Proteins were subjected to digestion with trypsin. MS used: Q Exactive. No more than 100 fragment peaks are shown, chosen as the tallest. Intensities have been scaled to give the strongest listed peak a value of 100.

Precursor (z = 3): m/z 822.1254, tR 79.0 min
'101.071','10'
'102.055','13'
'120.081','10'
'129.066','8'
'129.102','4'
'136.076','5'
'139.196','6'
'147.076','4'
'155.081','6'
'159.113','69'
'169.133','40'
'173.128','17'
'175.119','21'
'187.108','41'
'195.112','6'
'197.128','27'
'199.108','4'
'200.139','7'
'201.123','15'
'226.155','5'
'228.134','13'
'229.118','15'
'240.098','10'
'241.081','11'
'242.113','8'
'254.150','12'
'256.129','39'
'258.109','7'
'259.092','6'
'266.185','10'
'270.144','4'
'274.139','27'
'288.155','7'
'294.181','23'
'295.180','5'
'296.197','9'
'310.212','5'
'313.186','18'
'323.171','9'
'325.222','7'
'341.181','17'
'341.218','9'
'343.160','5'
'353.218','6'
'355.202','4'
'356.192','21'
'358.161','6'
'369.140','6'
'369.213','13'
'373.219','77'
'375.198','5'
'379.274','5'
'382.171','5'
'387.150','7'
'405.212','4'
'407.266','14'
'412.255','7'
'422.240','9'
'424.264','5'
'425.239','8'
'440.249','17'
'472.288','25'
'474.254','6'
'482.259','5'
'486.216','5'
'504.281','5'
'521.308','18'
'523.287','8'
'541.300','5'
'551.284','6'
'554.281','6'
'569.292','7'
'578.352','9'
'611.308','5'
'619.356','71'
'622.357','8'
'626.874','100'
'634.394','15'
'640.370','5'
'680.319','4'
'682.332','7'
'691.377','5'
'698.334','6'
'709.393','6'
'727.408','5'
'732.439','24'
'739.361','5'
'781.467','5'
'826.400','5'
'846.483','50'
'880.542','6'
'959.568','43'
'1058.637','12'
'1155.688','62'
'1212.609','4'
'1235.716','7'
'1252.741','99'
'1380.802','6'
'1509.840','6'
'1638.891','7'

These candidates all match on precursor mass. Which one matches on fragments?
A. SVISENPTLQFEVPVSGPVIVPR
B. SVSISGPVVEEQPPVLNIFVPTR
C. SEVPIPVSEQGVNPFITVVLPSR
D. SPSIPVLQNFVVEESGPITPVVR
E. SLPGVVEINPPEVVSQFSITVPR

Pick B, SVSISGPVVEEQPPVLNIFVPTR.

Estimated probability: 90%
Annotation:
101.071: immonium Q
102.055: immonium E
120.081: immonium F
155.081: int(GP)
159.113: a2
169.133: int(PV-CO)
173.128: int(SI-CO)
175.119: y1
187.108: b2
195.112: int(PP)
197.128: int(PV)
199.108: int(PT)
201.123: int(SI)
228.134: y4-NH3++
229.118: int(VE)
240.098: int(EQ-H2O)
241.081: int(EE-H2O)
242.113: int(SGP)
254.150: int(GPV)
256.129: b3-H2O
258.109: int(EQ)
259.092: int(EE)
270.144: int(SIS-H2O)
274.139: b3
288.155: int(SIS)
294.181: int(PPV)
296.197: int(PVV)
310.212: int(PVL)
323.171: int(QPP)
341.181: int(SGPV)
341.218: int(LNI)
353.218: int(GPVV)
356.192: y3-NH3
358.161: int(VEE)
369.140: int(EEQ-H2O)
369.213: b4-H2O
373.219: y3
387.150: int(EEQ)
407.266: int(PPVL)
422.240: int(QPPV)
425.239: int(PVVE)
472.288: y4
474.254: b5
486.216: int(VEEQ)
521.308: y9-NH3++
554.281: int(PVVEE)
578.352: y10++
619.356: y5
626.874: y11++
634.394: int(PPVLNI)
709.393: b8-H2O
732.439: y6
846.483: y7
959.568: y8
1058.637: y9
1155.688: y10
1212.609: b12
1235.716: y11-NH3
1252.741: y11
1380.802: y12
1509.840: y13
1638.891: y14